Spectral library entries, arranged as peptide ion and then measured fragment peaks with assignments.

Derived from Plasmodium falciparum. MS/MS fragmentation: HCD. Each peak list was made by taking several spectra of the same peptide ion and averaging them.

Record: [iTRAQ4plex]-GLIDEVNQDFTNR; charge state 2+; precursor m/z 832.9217
1. 315.216|1000 = b2
2. 543.328|928 = b4
3. 537.280|776 = y4
4. 202.131|618 = b1
5. 1237.548|500 = y10
6. 672.371|497 = b5
7. 287.221|451 = a2
8. 1122.520|430 = y9
9. 428.300|425 = b3
10. 894.409|336 = y7
11. 291.216|302
12. 400.305|276 = a3
13. 993.477|272 = y8
14. 175.119|263 = y1
15. 1520.737|252
16. 174.135|198 = a1
17. 136.076|196
18. 1350.632|185 = y11
19. 771.439|172 = b6
20. 824.413|142 = parent-NH3++
21. 145.109|130 = tag ion
22. 652.308|115 = y5
23. 272.136|109 = y2-NH3
24. 780.366|105 = y6
25. 1128.568|104 = b9
26. 110.072|100
27. 644.376|93 = a5
28. 390.211|93 = y3
29. 1104.510|87 = y9-H2O
30. 885.484|80 = b7
31. 877.382|79 = y7-NH3
32. 289.163|73 = y2
33. 129.103|73
34. 244.094|66 = int(QD)
35. 358.137|66 = int(NQD)
36. 1220.524|64 = y10-NH3
37. 1463.718|63 = y12
38. 823.919|62 = parent-H2O++
39. 520.253|62 = y4-NH3
40. 243.110|53 = int(NQ)
Est. probability: 0.99

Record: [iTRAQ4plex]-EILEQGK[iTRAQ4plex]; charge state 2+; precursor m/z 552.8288
1. 291.215|1000 = y1
2. 544.297|978
3. 531.315|671
4. 458.254|652
5. 509.848|629
6. 605.339|520 = y4
7. 718.423|470 = y5
8. 145.109|421 = tag ion
9. 348.237|415 = y2
10. 960.551|414
11. 476.212|383
12. 461.247|369
13. 831.509|363 = y6
14. 175.119|309
15. 531.810|304
16. 459.269|300 = y3-NH3
17. 467.260|297
18. 759.344|296
19. 592.286|296
20. 387.236|287 = b2
21. 404.299|266
22. 374.229|266
23. 515.333|257
24. 405.259|252
25. 476.296|249 = y3
26. 629.365|246 = b4
27. 573.298|239
28. 531.351|237
29. 647.386|208
30. 274.152|206 = b1
31. 587.329|205 = y4-H2O
32. 303.214|200
33. 500.321|199 = b3
34. 543.823|198 = parent-H2O++
35. 522.837|190
36. 962.530|188
37. 631.427|187
38. 603.347|160
39. 589.295|158
40. 531.273|151
Est. probability: 0.99

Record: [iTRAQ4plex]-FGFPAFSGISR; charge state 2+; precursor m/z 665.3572
1. 834.446|1000 = y8
2. 468.272|865 = a3
3. 496.267|365 = b3
4. 733.366|321
5. 291.215|265
6. 404.298|213
7. 1038.533|184 = y10
8. 145.108|157 = tag ion
9. 452.808|150
10. 676.495|150
11. 643.317|137
12. 821.415|136
13. 519.287|130 = y5
14. 846.449|128
15. 805.538|117
16. 625.305|103
17. 737.394|103 = y7
18. 904.601|102
19. 1033.648|89
20. 1185.609|87
21. 662.328|77
22. 363.096|72
23. 338.751|64
24. 573.869|62
25. 432.256|60 = y4
26. 630.913|60
27. 743.385|58
28. 509.323|56
29. 440.298|55
30. 517.830|55
31. 723.359|54
32. 169.097|54 = int(PA)
33. 473.248|53
34. 349.198|52 = b2
35. 630.358|52
36. 158.092|50 = y1-NH3
37. 292.177|49 = b1
38. 141.102|49 = int(PA-CO)
39. 272.087|46
40. 981.513|43 = y9
Est. probability: 0.99

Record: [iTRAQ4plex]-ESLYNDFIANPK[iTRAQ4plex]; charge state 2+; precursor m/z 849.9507
1. 388.268|1000 = y2
2. 291.215|300 = y1
3. 866.402|235 = b6
4. 474.268|232 = b3
5. 361.184|170 = b2
6. 446.273|157 = a3
7. 573.349|151 = y4
8. 145.108|148 = tag ion
9. 274.152|122 = b1
10. 502.311|114 = y3
11. 637.332|111 = b4
12. 1013.470|99 = b7
13. 246.157|79 = a1
14. 609.337|76 = a4
15. 136.076|71 = imm. Y
16. 751.375|68 = b5
17. 456.258|65 = b3-H2O
18. 301.199|56
19. 833.502|54 = y6
20. 110.071|53
21. 841.442|50 = parent-NH3++
22. 686.433|47 = y5
23. 228.182|47
24. 370.257|45 = y2-H2O
25. 490.230|43 = int(NDFI)
26. 386.265|40
27. 840.943|34 = parent-H2O++
28. 484.301|33 = y3-H2O
29. 485.283|33 = y3-NH3
30. 985.476|32 = a7
31. 377.146|32 = int(NDF)
32. 1126.554|32 = b8
33. 444.258|32
34. 428.263|30
35. 129.102|30
36. 393.141|29 = int(YND)
37. 175.119|29
38. 1062.570|28 = y8
39. 343.174|28 = b2-H2O
40. 948.527|23 = y7
Est. probability: 0.99